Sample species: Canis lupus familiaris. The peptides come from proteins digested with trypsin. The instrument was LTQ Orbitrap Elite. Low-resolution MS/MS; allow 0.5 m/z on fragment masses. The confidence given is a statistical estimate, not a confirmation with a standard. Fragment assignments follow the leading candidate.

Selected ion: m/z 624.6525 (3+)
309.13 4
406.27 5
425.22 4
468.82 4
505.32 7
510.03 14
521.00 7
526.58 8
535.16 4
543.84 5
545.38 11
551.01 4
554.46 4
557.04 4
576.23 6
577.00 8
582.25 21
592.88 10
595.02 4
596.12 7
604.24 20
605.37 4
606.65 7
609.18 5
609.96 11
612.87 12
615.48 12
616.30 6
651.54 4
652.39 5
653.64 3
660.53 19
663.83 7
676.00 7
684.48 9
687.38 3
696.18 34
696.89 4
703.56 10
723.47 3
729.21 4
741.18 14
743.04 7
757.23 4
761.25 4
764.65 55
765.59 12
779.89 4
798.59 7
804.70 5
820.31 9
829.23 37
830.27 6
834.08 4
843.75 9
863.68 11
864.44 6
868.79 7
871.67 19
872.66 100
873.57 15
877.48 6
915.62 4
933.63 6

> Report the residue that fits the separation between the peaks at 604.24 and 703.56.
Gap: 99.32 | Match: valine (V) | Residue mass: 99.07

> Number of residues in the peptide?
Residue count: 16.

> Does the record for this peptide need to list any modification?
Yes, the peptide is modified: carbamidomethylation on C15.

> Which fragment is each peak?
505.32 -> y4, 510.03 -> y13³⁺, 545.38 -> y9²⁺, 582.25 -> y15³⁺, 604.24 -> y5, 605.37 -> y5 iso1, 609.96 -> y10²⁺, 660.53 -> y11²⁺, 684.48 -> b12²⁺, 696.18 -> y12²⁺, 703.56 -> y6, 741.18 -> b13²⁺, 764.65 -> y13²⁺, 829.23 -> y14²⁺, 872.66 -> y15²⁺, 933.63 -> y8

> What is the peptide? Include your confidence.
KSEHATERETVVLGC(+57.02)R (prob. 99%)

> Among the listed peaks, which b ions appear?
b12 and b13.

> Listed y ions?
y4, y5, y6, y8, y9, y10, y11, y12, y13, y14 and y15.